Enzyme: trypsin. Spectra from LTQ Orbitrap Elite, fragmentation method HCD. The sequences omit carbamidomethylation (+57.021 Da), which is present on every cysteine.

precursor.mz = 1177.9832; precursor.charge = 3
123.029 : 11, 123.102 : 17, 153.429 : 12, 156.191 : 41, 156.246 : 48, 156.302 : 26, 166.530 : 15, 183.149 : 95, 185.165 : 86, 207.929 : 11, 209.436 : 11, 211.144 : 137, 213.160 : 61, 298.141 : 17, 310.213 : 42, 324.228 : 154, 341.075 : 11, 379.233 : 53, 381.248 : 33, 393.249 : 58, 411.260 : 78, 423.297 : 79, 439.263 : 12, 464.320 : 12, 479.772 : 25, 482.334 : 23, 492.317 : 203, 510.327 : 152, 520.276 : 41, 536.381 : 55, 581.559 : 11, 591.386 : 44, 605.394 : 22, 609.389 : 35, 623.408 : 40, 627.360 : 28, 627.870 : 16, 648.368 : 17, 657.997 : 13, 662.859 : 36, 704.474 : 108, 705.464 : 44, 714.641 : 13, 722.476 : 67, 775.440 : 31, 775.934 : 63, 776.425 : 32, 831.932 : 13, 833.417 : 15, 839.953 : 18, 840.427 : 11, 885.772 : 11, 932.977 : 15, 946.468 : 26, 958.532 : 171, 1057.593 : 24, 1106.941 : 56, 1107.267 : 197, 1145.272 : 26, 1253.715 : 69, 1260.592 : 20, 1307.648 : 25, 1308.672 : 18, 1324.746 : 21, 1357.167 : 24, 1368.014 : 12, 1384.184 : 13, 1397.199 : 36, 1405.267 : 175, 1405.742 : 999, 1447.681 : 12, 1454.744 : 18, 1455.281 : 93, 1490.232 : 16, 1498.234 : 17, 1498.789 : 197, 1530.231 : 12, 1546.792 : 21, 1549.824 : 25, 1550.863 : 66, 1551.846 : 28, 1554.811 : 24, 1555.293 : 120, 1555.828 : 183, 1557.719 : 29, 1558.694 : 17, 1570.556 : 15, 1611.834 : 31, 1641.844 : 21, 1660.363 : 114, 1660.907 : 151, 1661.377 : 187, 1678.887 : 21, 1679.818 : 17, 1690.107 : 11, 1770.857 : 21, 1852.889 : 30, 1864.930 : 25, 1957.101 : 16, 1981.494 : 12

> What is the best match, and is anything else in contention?
- VIPILSVPVSTFETALGEQPQ(+0.98)APVVPNVKPFEK	0.90

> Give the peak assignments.
int IP-CO = 183.149; a2 = 185.165; int IP = 211.144; b2 = 213.160; b3 = 310.213; int IPI = 324.228; int PVVP = 393.249; int PILS = 411.260; b4 = 423.297; int PNVK = 439.263; y8²⁺ = 479.772; int PILSV = 510.327; y4 = 520.276; b5 = 536.381; b6-H2O = 605.394; b6 = 623.408; y11²⁺ = 627.360; y5 = 648.368; b7-H2O = 704.474; b7 = 722.476; y14²⁺ = 775.934; y15²⁺ = 839.953; y17²⁺ = 932.977; y8 = 958.532; y9 = 1057.593; y31³⁺ = 1107.267; y11 = 1253.715; y24²⁺ = 1307.648; y12 = 1324.746; y26-NH3²⁺ = 1397.199; y26²⁺ = 1405.742; y27²⁺ = 1455.281; y28²⁺ = 1498.789; y29-NH3²⁺ = 1546.792; y14 = 1550.863; y31²⁺ = 1660.363; y15-H2O = 1660.907; y15 = 1678.887